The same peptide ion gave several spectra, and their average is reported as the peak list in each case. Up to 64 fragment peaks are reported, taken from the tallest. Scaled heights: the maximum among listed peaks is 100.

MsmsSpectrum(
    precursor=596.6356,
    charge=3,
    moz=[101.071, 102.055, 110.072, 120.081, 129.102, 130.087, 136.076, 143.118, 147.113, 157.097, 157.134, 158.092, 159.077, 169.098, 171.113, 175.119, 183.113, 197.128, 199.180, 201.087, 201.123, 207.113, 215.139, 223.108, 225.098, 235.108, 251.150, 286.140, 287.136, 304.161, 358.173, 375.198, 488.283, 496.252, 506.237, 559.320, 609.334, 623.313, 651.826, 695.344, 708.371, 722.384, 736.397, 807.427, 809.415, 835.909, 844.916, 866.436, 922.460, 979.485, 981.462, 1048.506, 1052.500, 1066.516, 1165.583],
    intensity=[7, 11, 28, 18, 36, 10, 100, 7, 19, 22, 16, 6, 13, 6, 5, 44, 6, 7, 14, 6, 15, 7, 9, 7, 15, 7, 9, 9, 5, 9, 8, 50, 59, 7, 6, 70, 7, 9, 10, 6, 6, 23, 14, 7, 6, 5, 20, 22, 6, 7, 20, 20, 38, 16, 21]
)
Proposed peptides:
  VGELSHLADGSYAIAER: 99%
Mods: none
Chemical formula: C77H122N22O27
Theoretical neutral mass: 1786.8850 Da
Intensity explained: 82%
Order not shown by the fragments: none
Peak identities: E immonium at 102.055, H immonium at 110.072, a2 at 129.102, Y immonium at 136.076, b2 at 157.097, y1-NH3 at 158.092, y1 at 175.119, int LS-H2O at 183.113, int AE at 201.087, int LS at 201.123, int YA-CO at 207.113, int SH at 225.098, int YA at 235.108, int HL at 251.150, b3 at 286.140, y2-NH3 at 287.136, y2 at 304.161, y3-NH3 at 358.173, y3 at 375.198, y4 at 488.283, y5 at 559.320, b6 at 623.313, y12^2+ at 651.826, y13^2+ at 695.344, y6 at 722.384, b7 at 736.397, y7 at 809.415, y16-H2O^2+ at 835.909, y16^2+ at 844.916, y8 at 866.436, b9 at 922.460, b10 at 979.485, y9 at 981.462, b11-H2O at 1048.506, y10 at 1052.500, b11 at 1066.516, y11 at 1165.583

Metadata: The sample material stems from Escherichia coli. The data were collected using HCD fragmentation.